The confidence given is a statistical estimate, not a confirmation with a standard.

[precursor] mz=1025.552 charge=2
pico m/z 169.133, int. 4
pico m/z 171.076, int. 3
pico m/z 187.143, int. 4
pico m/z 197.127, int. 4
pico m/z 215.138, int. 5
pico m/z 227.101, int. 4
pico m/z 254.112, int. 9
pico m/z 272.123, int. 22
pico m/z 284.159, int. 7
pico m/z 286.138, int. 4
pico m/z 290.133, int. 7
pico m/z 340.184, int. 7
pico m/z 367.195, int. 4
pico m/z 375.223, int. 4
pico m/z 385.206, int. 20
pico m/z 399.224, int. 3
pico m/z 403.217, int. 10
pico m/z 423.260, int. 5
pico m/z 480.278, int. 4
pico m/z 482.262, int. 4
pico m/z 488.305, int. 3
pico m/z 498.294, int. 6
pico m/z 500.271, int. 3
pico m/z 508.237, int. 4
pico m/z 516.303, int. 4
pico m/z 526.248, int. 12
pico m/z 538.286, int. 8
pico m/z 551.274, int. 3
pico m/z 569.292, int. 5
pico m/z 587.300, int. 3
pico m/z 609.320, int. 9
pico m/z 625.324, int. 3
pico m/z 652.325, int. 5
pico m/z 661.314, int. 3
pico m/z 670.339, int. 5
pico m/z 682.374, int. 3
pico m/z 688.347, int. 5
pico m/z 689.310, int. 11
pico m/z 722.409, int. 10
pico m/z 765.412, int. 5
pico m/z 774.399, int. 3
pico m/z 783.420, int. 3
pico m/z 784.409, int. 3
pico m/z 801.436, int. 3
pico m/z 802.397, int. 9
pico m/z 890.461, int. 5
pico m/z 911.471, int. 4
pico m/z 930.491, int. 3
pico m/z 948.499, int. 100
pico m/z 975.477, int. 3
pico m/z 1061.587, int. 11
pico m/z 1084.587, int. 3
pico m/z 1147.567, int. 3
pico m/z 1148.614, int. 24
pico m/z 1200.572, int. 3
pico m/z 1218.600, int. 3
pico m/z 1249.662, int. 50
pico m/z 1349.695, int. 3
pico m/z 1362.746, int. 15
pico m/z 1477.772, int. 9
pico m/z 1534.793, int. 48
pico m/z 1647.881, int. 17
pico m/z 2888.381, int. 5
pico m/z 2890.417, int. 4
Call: TSTILGDITSIPELADYIK
How sure: high
Other candidates: none found
Formula: C92H152N20O32 | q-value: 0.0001 | Precursor neutral mass: 2049.089 Da
Peak identities:
- y3, 423.260
- y4, 538.286
- y5, 609.320
- y6, 722.409
- y8, 948.499
- y9, 1061.587
- y10, 1148.614
- y11, 1249.662
- y12, 1362.746
- y13, 1477.772
- y14, 1534.793
- y15, 1647.881
- b3, 290.133
- b4, 403.217
- b5, 516.303
- b7, 688.347
- b8, 801.436
- y8-H2O, 930.491
- b2-H2O, 171.076
- b3-H2O, 272.123
- b4-H2O, 385.206
- b5-H2O, 498.294
- b7-H2O, 670.339
- b8-H2O, 783.420
- b11-H2O, 1084.587
- a4, 375.223
- a5, 488.305
- internal TI-CO, 187.143
- internal TI-H2O, 197.127
- internal TI, 215.138
- internal PE, 227.101
- internal LGD, 286.138
- internal IPE, 340.184
- internal ILGD, 399.224
- internal PELAD, 526.248
- internal PELADY, 689.310

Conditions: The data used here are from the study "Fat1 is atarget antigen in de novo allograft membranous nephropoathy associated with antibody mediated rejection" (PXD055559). Sample species: Homo sapiens. Experimental condition: material: kidney allograft glomeruli (laser-microdissected, FFPE). Protease used: trypsin. What were the spectra measured on? Q Exactive.